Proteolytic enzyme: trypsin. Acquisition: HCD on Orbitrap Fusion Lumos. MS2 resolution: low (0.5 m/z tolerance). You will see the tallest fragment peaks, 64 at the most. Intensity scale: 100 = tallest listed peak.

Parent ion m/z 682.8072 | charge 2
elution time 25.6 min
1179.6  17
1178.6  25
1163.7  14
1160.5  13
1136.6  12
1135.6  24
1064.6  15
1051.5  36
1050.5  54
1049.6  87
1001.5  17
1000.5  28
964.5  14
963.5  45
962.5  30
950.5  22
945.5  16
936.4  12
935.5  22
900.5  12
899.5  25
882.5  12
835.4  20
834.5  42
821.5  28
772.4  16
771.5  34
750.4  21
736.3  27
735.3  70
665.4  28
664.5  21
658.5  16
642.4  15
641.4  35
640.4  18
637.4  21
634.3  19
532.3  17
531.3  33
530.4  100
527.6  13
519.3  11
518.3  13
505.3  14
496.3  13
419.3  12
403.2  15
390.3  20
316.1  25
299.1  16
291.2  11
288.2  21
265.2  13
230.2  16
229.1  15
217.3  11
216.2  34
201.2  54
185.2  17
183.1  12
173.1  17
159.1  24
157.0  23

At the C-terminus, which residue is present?
Arginine [R].

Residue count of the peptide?
11 residues.

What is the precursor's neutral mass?
The calculation (m/z − 1.00728) × 2 returns 1363.600 Da.

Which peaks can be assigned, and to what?
  390.3 y3
  505.3 y4
  634.3 y5
  735.3 y6
  834.5 y7
  962.5 y8
  1049.6 y9
  1178.6 y10
  316.1 b2
  403.2 b3
  945.5 y8-NH3
  1160.5 y10-H2O
  288.2 a2
  736.3 y6 iso1
  835.4 y7 iso1
  1050.5 y9 iso1
  1179.6 y10 iso1

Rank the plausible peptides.
WESQVTEDTNR
Confidence: 99%

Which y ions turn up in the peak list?
y3, y4, y5, y6, y7, y8, y9 and y10.

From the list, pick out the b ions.
b2 and b3.

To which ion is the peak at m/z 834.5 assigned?
m/z 834.5 is labelled y7, which refers to the last 7 residues (VTEDTNR), charge 1+.

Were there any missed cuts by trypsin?
None present.